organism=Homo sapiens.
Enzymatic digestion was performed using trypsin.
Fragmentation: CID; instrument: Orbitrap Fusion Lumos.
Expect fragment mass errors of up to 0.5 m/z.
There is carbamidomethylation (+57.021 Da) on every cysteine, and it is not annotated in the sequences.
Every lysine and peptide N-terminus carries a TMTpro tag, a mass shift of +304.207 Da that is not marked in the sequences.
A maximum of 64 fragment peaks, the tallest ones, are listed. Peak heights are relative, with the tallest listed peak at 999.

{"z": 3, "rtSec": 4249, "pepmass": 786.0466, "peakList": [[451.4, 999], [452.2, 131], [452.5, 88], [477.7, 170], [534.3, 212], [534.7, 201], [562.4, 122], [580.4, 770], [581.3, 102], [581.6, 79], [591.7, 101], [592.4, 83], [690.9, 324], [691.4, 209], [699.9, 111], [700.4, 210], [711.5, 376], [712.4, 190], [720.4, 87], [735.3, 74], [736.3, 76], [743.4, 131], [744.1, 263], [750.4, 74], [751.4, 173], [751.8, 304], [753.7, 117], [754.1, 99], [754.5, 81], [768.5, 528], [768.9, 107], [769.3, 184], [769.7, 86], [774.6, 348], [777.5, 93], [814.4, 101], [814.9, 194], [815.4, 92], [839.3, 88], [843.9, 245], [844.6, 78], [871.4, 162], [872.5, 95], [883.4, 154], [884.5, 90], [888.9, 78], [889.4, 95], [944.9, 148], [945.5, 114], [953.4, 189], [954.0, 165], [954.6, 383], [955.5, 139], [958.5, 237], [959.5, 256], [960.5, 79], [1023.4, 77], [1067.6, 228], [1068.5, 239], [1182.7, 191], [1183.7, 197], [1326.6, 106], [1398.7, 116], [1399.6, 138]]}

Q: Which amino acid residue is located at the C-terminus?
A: It is lysine (K).

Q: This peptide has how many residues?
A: Peptide length = 16 residues.

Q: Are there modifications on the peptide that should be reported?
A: No reportable modification.

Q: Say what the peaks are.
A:
451.4 y1
562.4 b3
580.4 y2
581.3 y2+i
690.9 b11-H2O(2+)
699.9 b11(2+)
711.5 y3
712.4 y3+i
720.4 b5
743.4 b12(2+)
814.4 b13-H2O(2+)
871.4 y4
872.5 y4+i
883.4 b6
884.5 b6+i
954.6 b7
955.5 b7+i
958.5 y5
1067.6 b8
1182.7 b9
1398.7 b11

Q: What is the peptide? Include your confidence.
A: AGEGTYALDSESCMEK
Conf.: very high, 99%